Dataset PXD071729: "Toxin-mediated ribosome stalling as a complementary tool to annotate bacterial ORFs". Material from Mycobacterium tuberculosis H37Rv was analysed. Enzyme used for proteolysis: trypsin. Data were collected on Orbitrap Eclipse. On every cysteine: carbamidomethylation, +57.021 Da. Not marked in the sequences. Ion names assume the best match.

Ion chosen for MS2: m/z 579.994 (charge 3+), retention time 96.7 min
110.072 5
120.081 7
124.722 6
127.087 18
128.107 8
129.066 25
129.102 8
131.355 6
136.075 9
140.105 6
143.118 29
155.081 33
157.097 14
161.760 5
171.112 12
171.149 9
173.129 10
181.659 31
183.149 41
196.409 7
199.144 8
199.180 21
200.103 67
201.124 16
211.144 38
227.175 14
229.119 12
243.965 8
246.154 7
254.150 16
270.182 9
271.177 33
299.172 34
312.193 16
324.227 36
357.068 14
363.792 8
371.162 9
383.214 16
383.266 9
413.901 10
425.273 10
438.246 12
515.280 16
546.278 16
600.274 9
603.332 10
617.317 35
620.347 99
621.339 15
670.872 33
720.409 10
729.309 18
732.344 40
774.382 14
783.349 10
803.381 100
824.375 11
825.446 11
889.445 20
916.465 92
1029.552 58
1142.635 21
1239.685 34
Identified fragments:
y2 +AR 246.154
y3 +H 383.214
y4 +Y 546.278
y5 +A 617.317
y6 +D 732.344
y7 +A 803.381
y8 +L 916.465
y9 +L 1029.552
y9^2 515.280
y10 +L 1142.635
y11 +P 1239.685
y11^2 620.347
y12^2 +T 670.872
y13^2 +V 720.409
b2 +GA 129.066
b3 +A 200.103
b4 +V 299.172
a4 271.177
int. AV-CO 143.118
int. AV 171.112
int. VV-CO 171.149
int. VT-CO 173.129
int. PL-CO 183.149
int. VV 199.144
int. LL-CO 199.180
int. VT 201.124
int. PL 211.144
int. LL 227.175
int. AVV 270.182
int. TPL 312.193
int. PLL 324.227
int. TPLL 425.273
imm H 110.072
imm Y 136.075
Peptide matches:
1) GAAVVTPLLLADAYHAR (near certain)
Modified residues: none
Elemental formula: C79H128N22O22
Theoretical neutral mass: 1736.9574 Da
Bond coverage: 14 of 16
Measured neutral mass: 1736.960 Da
Residues the ladder does not order: G1-A2, A16-R17